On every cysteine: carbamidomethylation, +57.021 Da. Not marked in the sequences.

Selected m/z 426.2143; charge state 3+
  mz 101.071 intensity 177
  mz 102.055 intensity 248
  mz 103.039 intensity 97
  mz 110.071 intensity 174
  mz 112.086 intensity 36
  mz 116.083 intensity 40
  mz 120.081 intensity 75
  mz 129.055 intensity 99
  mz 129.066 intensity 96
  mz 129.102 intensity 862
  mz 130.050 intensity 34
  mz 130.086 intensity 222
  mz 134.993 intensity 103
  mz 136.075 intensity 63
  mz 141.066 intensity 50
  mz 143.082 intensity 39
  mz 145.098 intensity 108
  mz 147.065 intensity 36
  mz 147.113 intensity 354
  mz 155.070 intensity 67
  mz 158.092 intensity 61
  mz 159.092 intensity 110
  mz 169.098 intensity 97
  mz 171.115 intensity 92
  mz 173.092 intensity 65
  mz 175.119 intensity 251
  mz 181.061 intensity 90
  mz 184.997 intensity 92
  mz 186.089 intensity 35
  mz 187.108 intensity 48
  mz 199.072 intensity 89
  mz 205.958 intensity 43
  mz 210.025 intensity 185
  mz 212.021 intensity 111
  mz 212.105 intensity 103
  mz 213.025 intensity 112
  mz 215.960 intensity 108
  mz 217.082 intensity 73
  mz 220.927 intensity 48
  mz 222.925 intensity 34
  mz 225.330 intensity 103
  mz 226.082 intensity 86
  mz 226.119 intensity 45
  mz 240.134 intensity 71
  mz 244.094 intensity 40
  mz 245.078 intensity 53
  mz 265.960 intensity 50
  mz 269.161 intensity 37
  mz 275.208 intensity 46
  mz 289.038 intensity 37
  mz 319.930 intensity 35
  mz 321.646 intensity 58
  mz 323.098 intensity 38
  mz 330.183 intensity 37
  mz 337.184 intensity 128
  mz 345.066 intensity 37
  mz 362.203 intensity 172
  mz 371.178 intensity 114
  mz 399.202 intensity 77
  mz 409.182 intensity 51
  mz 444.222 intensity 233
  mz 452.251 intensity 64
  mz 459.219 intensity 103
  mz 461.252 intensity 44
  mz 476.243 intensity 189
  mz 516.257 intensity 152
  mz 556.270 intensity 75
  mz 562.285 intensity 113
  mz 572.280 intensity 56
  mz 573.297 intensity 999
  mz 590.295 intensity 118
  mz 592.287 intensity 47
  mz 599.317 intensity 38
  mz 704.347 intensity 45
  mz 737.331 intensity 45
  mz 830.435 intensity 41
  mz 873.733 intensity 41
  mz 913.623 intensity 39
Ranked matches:
- KFANENPNSQK (0.99)
Molecular formula: C54H85N17O19; Monoisotopic mass: 1275.6208 Da; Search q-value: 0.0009; Organism: Saccharomyces cerevisiae; Observed mass: 1275.621 Da; Stretches of unproven order: K1-N4, S9-Q10
Identified fragments:
immonium Q: 101.071
immonium E: 102.055
immonium F: 120.081
y1-H2O: 129.102
y1-NH3: 130.086
y1: 147.113
y3-NH3^2+: 173.092
b3-NH3: 330.183
y3: 362.203
b4-NH3: 444.222
y4-NH3: 459.219
b4: 461.252
y4: 476.243
y5-NH3: 556.270
b5-H2O: 572.280
y5: 573.297
b5: 590.295
b6: 704.347

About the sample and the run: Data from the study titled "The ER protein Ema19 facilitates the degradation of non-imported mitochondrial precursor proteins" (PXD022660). Organisms in this study: Chlamydomonas reinhardtii and Saccharomyces cerevisiae. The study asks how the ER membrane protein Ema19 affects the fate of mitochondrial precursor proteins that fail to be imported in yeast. The peptides come from proteins digested with trypsin. The mass spectrometer was Q Exactive HF. Peaks come from MaxQuant's processed lists, in which most multiply charged fragments are given as 1+.